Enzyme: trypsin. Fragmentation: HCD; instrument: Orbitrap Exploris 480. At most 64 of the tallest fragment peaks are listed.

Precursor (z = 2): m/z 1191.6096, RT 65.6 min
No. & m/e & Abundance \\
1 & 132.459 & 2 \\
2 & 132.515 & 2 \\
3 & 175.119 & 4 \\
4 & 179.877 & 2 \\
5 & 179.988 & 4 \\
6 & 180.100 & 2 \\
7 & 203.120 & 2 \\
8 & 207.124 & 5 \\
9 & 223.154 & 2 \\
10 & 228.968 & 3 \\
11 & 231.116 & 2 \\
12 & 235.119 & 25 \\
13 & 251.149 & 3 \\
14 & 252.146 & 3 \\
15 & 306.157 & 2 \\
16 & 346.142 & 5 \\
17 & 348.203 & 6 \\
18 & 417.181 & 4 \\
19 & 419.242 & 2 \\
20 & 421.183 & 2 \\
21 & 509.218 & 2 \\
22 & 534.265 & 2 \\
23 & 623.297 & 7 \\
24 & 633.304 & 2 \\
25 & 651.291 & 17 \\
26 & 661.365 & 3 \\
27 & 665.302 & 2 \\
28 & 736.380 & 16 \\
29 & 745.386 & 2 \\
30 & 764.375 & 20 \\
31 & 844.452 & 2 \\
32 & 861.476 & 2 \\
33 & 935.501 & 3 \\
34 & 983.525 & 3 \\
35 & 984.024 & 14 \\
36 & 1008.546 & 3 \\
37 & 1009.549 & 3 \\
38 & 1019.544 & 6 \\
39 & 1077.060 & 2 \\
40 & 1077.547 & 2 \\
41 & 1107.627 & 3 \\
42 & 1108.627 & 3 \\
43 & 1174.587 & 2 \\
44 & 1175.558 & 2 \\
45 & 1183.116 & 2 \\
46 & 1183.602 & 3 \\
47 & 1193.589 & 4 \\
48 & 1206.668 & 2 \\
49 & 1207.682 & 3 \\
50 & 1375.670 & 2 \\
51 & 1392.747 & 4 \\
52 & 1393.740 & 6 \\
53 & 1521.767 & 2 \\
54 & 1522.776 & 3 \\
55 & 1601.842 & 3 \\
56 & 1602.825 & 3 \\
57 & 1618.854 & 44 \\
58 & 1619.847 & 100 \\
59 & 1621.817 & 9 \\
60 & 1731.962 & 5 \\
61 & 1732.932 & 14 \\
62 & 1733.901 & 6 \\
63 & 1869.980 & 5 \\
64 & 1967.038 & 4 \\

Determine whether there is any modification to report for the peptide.
None.

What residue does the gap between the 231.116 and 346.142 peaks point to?
The separation is 115.026, consistent with aspartate (D) at residue mass 115.027.

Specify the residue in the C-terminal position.
R = arginine.

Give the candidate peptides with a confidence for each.
MVDAPHLPEGEVVFSITNTGIR
Reliability: almost certain, 99%

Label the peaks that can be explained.
175.119 (y_1) | 203.120 (a_2) | 231.116 (b_2) | 306.157 (internal-APH) | 346.142 (b_3) | 348.203 (internal-PHL) | 417.181 (b_4) | 419.242 (internal-APHL) | 421.183 (internal-DAPH) | 623.297 (a_6) | 651.291 (b_6) | 661.365 (y_6) | 736.380 (a_7) | 764.375 (b_7) | 844.452 (y_8-NH3) | 861.476 (y_8) | 983.525 (y_18²⁺) | 1008.546 (y_9) | 1009.549 (y_9 13C) | 1107.627 (y_10) | 1108.627 (y_10 13C) | 1206.668 (y_11) | 1392.747 (y_13) | 1393.740 (y_13 13C) | 1618.854 (y_15)

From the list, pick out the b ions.
b2, b3, b4, b6 and b7.

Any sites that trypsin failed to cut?
Zero missed sites.

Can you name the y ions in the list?
y1, y6, y8, y9, y10, y11, y13, y15 and y18.